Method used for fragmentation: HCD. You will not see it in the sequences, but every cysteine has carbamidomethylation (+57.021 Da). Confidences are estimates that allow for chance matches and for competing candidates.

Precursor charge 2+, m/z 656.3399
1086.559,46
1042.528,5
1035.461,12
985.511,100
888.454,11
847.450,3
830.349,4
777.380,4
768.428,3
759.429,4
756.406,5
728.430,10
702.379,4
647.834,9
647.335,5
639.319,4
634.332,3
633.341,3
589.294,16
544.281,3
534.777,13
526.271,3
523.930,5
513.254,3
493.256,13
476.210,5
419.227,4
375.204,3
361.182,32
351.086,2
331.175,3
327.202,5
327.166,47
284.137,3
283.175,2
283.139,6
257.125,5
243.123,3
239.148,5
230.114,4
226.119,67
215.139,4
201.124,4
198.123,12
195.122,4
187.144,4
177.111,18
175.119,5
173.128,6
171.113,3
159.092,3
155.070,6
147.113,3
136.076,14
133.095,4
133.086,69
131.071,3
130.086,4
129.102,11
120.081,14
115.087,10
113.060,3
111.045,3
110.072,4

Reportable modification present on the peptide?
Nope.

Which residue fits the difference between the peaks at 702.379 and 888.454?
A residue mass of 186.079, that of tryptophan (W), matches the observed gap of 186.075.

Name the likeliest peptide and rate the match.
PQTPWIIDGER
Assignment confidence: near certain, 99%

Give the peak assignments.
- imm. W, 159.09
- y1, 175.12
- a2, 198.12
- b2, 226.12
- int(QT), 230.11
- int(PW), 284.14
- b3, 327.17
- y3, 361.18
- y4, 476.21
- y8^2, 493.26
- y9-H2O^2, 534.78
- y5, 589.29
- p-H2O^2, 647.34
- y6, 702.38
- y7, 888.45
- y8, 985.51
- y9, 1086.56

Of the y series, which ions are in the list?
y1, y3, y4, y5, y6, y7, y8 and y9.

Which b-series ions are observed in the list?
b2 and b3.

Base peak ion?
The ion y8 gives the peak at m/z 985.511; it corresponds to the last 8 residues (PWIIDGER), charge 1+.